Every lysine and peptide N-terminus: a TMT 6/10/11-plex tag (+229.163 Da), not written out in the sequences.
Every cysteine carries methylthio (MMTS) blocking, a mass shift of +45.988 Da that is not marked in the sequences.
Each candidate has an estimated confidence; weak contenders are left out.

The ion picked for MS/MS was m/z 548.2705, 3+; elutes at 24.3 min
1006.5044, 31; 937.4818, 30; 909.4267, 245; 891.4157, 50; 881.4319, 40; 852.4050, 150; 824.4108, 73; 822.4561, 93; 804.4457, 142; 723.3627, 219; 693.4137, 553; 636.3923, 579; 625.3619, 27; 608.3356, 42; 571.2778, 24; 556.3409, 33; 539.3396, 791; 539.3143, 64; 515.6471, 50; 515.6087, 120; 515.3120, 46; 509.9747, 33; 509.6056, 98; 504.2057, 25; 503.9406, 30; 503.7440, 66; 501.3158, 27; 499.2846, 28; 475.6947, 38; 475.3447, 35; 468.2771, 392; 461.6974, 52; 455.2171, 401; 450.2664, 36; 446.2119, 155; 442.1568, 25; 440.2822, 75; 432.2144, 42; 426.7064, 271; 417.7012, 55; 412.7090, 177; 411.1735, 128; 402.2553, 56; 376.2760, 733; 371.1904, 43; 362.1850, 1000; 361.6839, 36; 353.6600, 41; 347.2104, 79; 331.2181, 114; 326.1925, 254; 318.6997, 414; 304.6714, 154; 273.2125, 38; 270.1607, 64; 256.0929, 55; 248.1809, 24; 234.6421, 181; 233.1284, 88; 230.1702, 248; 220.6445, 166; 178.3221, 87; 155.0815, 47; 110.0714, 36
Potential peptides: {"THAS(ph)DEGPYK": "near certain"}
PTMs: phosphorylation on S4; Monoisotopic mass: 1641.7805 Da; Precursor mass error: +5.5 ppm; Share of listed intensity explained: 80%; Backbone bonds with an ion: 9 of 9; Taxon: Mus musculus; Precursor neutral mass: 1641.790 Da
Assignments: {"y1": 376.2760, "y2": 539.3396, "y3": 636.3923, "y3++": 318.6997, "y4": 693.4137, "y4++": 347.2104, "y5": 822.4561, "y6": 937.4818, "b1": 331.2181, "b2": 468.2771, "b2++": 234.6421, "b3": 539.3143, "b3++": 270.1607, "b4++": 353.6600, "b5++": 411.1735, "b6++": 475.6947, "b7++": 504.2057, "y5-H2O": 804.4457, "y7-H3PO4": 1006.5044, "b2-H2O": 450.2664, "b4-H3PO4": 608.3356, "b4-H3PO4++": 304.6714, "b5-H3PO4": 723.3627, "b5-H3PO4++": 362.1850, "b6-H3PO4": 852.4050, "b6-H3PO4++": 426.7064, "b7-H3PO4": 909.4267, "b7-H3PO4++": 455.2171, "b8-H3PO4++": 503.7440, "a2": 440.2822, "prec-H3PO4+++": 515.6087, "int. GP": 155.0815, "H immonium": 110.0714, "tag ion": 230.1702}

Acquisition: The analysed material came from Mus musculus. The sample: strain: C57BL/6J; material: quadriceps muscle; extract: TiO2 phosphopeptide enrichment (acetyl-lysine flow-through); sex: male; mixed groups: young, aged, aged + Corylin, pooled reference. Proteolysis: trypsin. Spectrometer: Orbitrap Fusion Lumos.